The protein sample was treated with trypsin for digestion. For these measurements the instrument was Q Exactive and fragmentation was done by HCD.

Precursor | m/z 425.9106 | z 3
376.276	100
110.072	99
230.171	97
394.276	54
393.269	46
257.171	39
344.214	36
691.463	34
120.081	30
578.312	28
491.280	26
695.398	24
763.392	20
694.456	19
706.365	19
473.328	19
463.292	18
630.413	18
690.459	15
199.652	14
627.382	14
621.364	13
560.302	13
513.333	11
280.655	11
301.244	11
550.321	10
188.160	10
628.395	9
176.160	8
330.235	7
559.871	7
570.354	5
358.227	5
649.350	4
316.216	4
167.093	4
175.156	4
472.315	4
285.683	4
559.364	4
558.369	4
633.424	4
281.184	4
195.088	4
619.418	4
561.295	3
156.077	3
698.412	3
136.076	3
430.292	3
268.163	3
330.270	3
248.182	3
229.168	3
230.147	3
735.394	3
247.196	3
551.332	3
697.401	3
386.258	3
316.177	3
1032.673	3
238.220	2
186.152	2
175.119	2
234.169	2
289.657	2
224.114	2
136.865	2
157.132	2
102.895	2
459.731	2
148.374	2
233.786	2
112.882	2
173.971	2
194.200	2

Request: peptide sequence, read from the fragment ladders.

The precursor's neutral mass is 1274.710 Da, given m/z 425.9106 and charge 3+.

y series, C-terminal residue first, counted from water plus a proton (19.018):
y1 376.276: +357.258 = K(+229.16)
y2 513.333: +137.057 = H
y3 570.354: +57.021 = G
y4 627.382: +57.028 = G
y5 698.412: +71.030 = A
Subtracting the last y ion from MH+: 577.31 = a stretch that the mass alone does not identify

b series from the N-terminal end, starting value H+ (1.007):
b1 344.214: +343.207 = N with the terminal +229.16
b2 491.280: +147.066 = F
b3 578.312: +87.032 = S
b4 649.350: +71.038 = A
b5 706.365: +57.015 = G
b6 763.392: +57.027 = G
Last b ion to MH+ minus water: 494.31 = a mass that would fit H + K(+229.16)

The matched peptide is (tmt)-NFSAGGHK(tmt), calculated mass 1274.714 Da.

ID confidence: very high, 99%
Annotation: 110.072 [immonium H] | 120.081 [immonium F] | 167.093 [GH-CO internal] | 195.088 [GH internal] | 230.171 [tag ion] | 257.171 [y2++] | 285.683 [y3++] | 316.216 [a1] | 344.214 [b1] | 376.276 [y1] | 463.292 [a2] | 491.280 [b2] | 513.333 [y2] | 550.321 [a3] | 560.302 [b3-H2O] | 570.354 [y3] | 578.312 [b3] | 627.382 [y4] | 649.350 [b4] | 698.412 [y5] | 706.365 [b5] | 735.394 [a6] | 763.392 [b6]